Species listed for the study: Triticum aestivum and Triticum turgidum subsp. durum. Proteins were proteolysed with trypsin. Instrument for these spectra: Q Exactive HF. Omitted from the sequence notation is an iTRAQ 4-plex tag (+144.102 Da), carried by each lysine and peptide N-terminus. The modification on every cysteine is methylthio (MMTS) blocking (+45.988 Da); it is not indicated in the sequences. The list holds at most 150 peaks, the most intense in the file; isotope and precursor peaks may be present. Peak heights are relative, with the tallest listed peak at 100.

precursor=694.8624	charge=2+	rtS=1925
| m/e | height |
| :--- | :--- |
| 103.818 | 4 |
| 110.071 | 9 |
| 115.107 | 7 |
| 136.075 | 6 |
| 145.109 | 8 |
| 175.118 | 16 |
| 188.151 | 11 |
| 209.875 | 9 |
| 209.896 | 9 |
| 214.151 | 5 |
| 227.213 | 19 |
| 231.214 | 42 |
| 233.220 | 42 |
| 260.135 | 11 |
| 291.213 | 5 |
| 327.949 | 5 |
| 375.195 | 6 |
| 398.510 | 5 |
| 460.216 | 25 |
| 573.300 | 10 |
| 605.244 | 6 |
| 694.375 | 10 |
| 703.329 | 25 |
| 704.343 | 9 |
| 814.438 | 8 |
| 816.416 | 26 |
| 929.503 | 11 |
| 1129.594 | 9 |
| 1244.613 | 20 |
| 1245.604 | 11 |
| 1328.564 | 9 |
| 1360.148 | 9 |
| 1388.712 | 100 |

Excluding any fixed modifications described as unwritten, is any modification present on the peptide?
No modification to report.

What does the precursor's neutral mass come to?
A neutral mass of 1387.710 Da follows from (m/z − 1.00728) × 2.

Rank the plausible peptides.
DAELLGAAEAER
Probability correct: 0.99

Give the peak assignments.
115.107 -> reporter ion | 145.109 -> tag ion | 175.118 -> y1 | 260.135 -> b1 | 375.195 -> y3 | 460.216 -> b3 | 573.300 -> b4 | 703.329 -> y7 | 814.438 -> b7 | 816.416 -> y8 | 929.503 -> y9 | 1129.594 -> y11 | 1388.712 -> precursor

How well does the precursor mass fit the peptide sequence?
We calculate m/z 694.8605, so the error is +2.7 ppm.

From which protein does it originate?
Phosphotransferase (TRITD_1Bv1G188650, A0A9R0R1U7, Triticum turgidum), residues 31 to 42; it is shared, with other genes numbering 4.

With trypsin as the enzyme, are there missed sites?
No missed cleavages.